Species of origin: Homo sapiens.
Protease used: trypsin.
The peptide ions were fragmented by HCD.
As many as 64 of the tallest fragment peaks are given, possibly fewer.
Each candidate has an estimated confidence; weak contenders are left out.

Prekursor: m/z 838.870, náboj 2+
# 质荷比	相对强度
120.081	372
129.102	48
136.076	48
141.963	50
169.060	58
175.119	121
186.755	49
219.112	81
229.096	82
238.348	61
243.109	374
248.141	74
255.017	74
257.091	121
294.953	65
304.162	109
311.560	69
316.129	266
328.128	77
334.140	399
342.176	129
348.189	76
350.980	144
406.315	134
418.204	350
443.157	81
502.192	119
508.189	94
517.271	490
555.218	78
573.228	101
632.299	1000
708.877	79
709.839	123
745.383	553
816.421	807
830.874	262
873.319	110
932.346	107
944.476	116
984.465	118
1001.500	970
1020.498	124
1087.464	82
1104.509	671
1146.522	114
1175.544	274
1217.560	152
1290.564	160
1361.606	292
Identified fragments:
175.119 → y1+ +R
304.162 → y2+ +E
418.204 → y3+ +N
517.271 → y4+ +V
632.299 → y5+ +D
745.383 → y6+ +L
816.421 → y7+ +A
944.476 → y8+ +Q
1001.500 → y9+ +G
984.465 → y9-NH3+
219.112 → internal FA
334.140 → internal FAD
120.081 → F immonium
First choice: (pyro)-QFADAC(cam)GQALDVNER
Probability correct: 0.99
Other possibilities: none
Modifications: cyclisation to pyroglutamate on the N-terminus and carbamidomethylation on C6; Elemental formula: C69H105N21O26S; Share of listed intensity explained: 52%; Bond coverage: 9 of 14